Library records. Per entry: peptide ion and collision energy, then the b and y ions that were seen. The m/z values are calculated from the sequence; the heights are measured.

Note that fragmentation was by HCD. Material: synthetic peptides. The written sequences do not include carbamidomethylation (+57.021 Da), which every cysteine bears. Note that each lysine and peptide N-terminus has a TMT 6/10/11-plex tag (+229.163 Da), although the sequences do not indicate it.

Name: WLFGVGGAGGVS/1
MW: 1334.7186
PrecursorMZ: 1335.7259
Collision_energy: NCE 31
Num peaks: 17
319.16 2 y4
416.25 73 b1
504.24 7 y7
529.33 93 b2
603.31 2 y8
660.33 3 y9
676.40 75 b3
733.42 100 b4
807.40 6 y10
832.49 90 b5
889.51 34 b6
920.48 4 y11
946.53 37 b7
1017.57 36 b8
1074.59 15 b9
1131.61 33 b10
1230.68 27 b11

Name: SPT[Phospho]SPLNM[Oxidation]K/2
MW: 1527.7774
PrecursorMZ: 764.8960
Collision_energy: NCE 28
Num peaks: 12
317.20 100 b1
376.28 21 y1
414.26 4 b2
424.25 4 y5^2
523.31 6 y2
595.27 20 b3
606.80 5 y8^2
637.35 9 y3
682.30 10 b4
847.49 32 y5
934.52 53 y6
1212.59 8 y8

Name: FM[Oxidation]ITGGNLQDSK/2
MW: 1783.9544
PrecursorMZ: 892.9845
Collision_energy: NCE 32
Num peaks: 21
376.28 13 y1
377.24 27 b1
463.31 100 y2
524.27 16 b2
578.33 15 y3
637.36 10 b3
706.39 14 y4
738.41 9 b4
795.43 3 b5
819.48 8 y5
933.52 5 y6
966.49 5 b7
990.54 8 y7
1047.56 28 y8
1079.58 4 b8
1148.61 28 y9
1207.63 3 b9
1261.69 12 y10
1322.66 20 b10
1408.73 5 y11
1409.69 6 b11

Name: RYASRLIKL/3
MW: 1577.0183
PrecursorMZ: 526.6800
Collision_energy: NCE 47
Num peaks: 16
132.10 9 y1
193.64 11 b1^2
275.17 3 b2^2
386.27 58 b1
432.26 27 b5^2
488.80 7 b6^2
489.36 100 y2
515.35 12 y7^2
545.34 11 b7^2
549.33 5 b2
596.88 13 y8^2
602.44 66 y3
620.37 7 b3
707.40 24 b4
715.53 22 y4
1089.67 18 b7

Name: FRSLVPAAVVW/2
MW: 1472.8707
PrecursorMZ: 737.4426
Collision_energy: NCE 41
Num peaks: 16
205.10 33 y1
304.17 10 y2
377.24 2 b1
416.77 15 b5^2
465.29 35 b6^2
500.81 100 b7^2
533.34 5 b2
536.33 88 b8^2
585.86 14 b9^2
620.37 4 b3
733.46 10 b4
832.52 25 b5
929.58 2 b6
1000.61 26 b7
1071.65 57 b8
1170.72 10 b9